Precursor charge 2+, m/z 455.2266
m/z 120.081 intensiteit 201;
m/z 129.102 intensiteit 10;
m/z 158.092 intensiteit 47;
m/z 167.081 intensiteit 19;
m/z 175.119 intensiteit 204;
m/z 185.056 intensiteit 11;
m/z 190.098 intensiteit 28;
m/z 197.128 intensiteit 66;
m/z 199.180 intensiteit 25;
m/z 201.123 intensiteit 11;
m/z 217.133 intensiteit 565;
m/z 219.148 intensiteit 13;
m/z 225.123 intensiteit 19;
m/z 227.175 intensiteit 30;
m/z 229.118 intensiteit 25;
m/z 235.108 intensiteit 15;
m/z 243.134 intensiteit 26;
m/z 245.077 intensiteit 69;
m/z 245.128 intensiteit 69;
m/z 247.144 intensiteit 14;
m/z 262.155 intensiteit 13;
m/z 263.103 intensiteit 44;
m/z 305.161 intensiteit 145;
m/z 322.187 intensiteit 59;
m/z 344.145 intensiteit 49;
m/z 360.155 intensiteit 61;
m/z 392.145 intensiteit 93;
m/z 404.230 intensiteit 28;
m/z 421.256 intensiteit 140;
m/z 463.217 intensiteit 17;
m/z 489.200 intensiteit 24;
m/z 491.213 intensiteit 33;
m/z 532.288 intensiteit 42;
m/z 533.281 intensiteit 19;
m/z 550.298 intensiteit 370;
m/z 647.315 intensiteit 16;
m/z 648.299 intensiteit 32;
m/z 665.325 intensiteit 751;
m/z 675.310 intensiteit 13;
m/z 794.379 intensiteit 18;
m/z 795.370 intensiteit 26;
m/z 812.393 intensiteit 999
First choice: PFDEVFR
Conf.: 99%
Mods: none
Monoisotopic mass: 908.4392 Da
Matched intensity: 93%
Backbone bonds with an ion: 6 of 6
Precursor neutral mass: 908.439 Da
Termini: one end was not made by the enzyme
Order taken from the database: none
Peak assignments: {"175.119": "y1+", "322.187": "y2+", "421.256": "y3+", "550.298": "y4+", "665.325": "y5+", "812.393": "y6+", "245.128": "b2+", "360.155": "b3+", "489.200": "b4+", "158.092": "y1-NH3+", "305.161": "y2-NH3+", "404.230": "y3-NH3+", "532.288": "y4-H2O+", "647.315": "y5-H2O+", "648.299": "y5-NH3+", "794.379": "y6-H2O+", "795.370": "y6-NH3+", "217.133": "a2+", "201.123": "internal EV-CO", "219.148": "internal VF-CO", "229.118": "internal EV", "235.108": "internal FD-CO", "245.077": "internal DE", "247.144": "internal VF", "263.103": "internal FD", "344.145": "internal DEV", "392.145": "internal FDE", "491.213": "internal FDEV", "120.081": "imm F"}

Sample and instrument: Conditions of this sample: organism: Metallosphaera javensis; material: whole cells; treatment: none (host monoculture). The protease here was trypsin. MS instrument: Orbitrap Exploris 480 | fragmentation: HCD.